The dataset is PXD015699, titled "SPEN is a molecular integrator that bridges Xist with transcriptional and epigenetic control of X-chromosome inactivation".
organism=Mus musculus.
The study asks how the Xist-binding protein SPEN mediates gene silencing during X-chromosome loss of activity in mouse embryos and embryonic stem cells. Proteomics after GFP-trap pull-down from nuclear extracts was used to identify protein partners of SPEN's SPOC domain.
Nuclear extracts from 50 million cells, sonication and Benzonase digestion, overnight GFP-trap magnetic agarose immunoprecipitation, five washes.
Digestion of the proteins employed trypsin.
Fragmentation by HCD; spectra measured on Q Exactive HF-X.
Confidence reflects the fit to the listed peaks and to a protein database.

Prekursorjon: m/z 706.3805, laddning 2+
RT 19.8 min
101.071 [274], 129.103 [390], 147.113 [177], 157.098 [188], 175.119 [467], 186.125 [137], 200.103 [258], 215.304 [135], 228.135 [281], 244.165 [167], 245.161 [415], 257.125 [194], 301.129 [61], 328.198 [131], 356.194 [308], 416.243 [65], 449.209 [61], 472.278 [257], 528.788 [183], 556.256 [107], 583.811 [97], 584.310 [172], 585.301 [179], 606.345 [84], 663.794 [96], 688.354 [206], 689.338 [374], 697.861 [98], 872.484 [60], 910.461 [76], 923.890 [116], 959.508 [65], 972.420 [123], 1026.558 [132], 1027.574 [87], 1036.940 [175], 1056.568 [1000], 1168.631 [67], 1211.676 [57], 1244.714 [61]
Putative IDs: {"VGAQPSANSKPVEK": "very strong, 99%"}
PTMs: none; Calculated mass: 1410.7467 Da; Matched intensity: 55%; Bond coverage: 6 of 13; Protein's organism: Mus musculus; Residues the ladder does not order: V1-G2, P5-S6, A7-K10, P11-E13
Fragment ions: y1 at 147.113, y4 at 472.278, y8 at 872.484, y10 at 1056.568, y10++ at 528.788, b2 at 157.098, b3 at 228.135, b4 at 356.194, y11-H2O++ at 583.811, y11-NH3++ at 584.310, a2 at 129.103, a4 at 328.198, AQ internal at 200.103, GAQ internal at 257.125, PSANSK internal at 585.301, imm Q at 101.071